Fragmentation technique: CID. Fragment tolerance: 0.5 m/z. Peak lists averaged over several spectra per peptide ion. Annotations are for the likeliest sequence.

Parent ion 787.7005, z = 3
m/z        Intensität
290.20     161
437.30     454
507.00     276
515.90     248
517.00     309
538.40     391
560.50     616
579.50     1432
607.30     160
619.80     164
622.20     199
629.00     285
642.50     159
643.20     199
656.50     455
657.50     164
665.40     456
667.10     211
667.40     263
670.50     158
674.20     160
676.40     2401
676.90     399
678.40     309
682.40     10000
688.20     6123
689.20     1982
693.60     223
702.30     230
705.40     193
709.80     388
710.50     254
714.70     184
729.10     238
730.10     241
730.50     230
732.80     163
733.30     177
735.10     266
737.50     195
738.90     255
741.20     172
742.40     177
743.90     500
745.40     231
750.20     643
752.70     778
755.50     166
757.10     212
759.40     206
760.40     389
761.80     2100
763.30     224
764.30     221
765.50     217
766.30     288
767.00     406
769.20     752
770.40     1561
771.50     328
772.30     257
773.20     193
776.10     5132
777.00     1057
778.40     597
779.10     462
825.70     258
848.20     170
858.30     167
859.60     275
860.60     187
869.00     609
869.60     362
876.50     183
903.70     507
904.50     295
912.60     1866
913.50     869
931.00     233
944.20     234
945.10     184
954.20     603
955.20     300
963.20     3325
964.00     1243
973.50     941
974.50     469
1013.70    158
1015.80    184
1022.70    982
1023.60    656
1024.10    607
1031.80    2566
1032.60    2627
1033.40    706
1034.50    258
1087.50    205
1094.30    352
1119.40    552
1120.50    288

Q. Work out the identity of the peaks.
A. y5 at 667.40, y8 +PMH at 1032.60, y9 +S at 1119.40, y12++ +FFH at 776.10, y14++ +SV at 869.00, y16++ +TS at 963.20, y17++ +H at 1031.80, y17+++ at 688.20, b3 +LWH at 437.30, y17-H2O++ at 1022.70, b13-H2O++ at 770.40, y15++ or b15++ at 912.60, y8 M+1 at 1033.40, y9 M+1 at 1120.50

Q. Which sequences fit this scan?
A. LWHTSSVFFHSPMHEYAER
Certainty: 0.99
Other contenders: none found

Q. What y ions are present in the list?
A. y5, y8, y9, y12, y14, y16 and y17.

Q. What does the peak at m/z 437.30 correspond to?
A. You are looking at b3 at m/z 437.30, which corresponds to the first 3 residues (LWH), charge 1+.